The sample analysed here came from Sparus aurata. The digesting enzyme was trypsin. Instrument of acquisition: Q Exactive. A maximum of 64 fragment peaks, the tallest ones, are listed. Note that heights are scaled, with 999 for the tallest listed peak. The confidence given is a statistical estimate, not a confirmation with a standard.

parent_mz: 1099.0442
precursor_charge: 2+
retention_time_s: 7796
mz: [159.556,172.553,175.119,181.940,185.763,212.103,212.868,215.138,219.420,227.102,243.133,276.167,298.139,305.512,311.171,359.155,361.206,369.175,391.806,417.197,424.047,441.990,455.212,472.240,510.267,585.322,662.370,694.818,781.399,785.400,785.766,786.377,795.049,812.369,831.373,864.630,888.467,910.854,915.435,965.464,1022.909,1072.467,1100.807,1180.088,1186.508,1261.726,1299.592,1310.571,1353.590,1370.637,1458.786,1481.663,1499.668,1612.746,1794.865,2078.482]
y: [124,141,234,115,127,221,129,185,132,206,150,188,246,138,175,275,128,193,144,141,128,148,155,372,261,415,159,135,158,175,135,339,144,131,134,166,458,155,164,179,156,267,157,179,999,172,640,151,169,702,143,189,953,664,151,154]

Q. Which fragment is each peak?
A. 175.12 y1, 276.17 y2, 510.27 y4, 786.38 y6, 1072.47 y9, 1186.51 y10, 1299.59 y11, 1370.64 y12, 1499.67 y13, 1612.75 y14, 215.14 b2, 472.24 b4, 585.32 b5, 1353.59 y12-NH3, 1481.66 y13-H2O, 455.21 b4-NH3, 243.13 internal IE, 359.16 internal TEQ

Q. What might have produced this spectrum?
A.
1. ITEQLIEAINNGDFEAYTR	high

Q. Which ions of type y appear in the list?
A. y1, y2, y4, y6, y9, y10, y11, y12, y13 and y14.

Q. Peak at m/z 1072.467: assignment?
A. It is y9 at m/z 1072.467: the last 9 residues (NGDFEAYTR), charge 1+.